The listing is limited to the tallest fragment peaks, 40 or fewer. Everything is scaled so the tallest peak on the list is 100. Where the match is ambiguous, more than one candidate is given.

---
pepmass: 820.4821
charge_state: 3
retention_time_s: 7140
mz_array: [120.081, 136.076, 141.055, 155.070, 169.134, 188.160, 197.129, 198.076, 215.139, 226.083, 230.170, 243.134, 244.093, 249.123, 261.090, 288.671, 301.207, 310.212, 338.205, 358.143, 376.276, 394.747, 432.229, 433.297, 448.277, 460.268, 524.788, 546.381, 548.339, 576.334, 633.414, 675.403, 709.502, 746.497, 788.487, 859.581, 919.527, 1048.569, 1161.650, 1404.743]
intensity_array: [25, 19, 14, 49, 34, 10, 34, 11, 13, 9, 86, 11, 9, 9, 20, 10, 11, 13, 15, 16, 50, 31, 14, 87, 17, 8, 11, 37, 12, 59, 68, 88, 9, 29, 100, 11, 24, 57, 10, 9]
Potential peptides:
#1 [TMT6plex]-AFQVLMELENPVLISLGK[TMT6plex]: near certain, 99%
Modified residues: a TMT 6/10/11-plex tag on the N-terminus and a TMT 6/10/11-plex tag on K18
Error: -1.2 ppm
Intensity explained: 80%
Backbone bonds with an ion: 15 of 17
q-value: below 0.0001
Protein's organism: Mus musculus
Labelled peaks: 376.28 y1, 433.30 y2, 546.38 y3, 633.41 y4, 746.50 y5, 859.58 y6, 301.21 b1, 448.28 b2, 576.33 b3, 675.40 b4, 788.49 b5, 919.53 b6, 1048.57 b7, 1161.65 b8, 1404.74 b10, 548.34 a3, 169.13 internal-PV-CO, 197.13 internal-PV, 215.14 internal-EL-CO, 226.08 internal-EN-H2O, 243.13 internal-EL, 244.09 internal-EN, 261.09 internal-ME, 310.21 internal-PVL, 120.08 imm(F), 230.17 tag ion

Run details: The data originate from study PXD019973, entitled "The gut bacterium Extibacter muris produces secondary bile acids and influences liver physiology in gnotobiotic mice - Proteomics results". Species: Mus musculus. Experimental condition: material: liver. Enzymatic digestion was performed using trypsin. The instrument used was Q Exactive HF.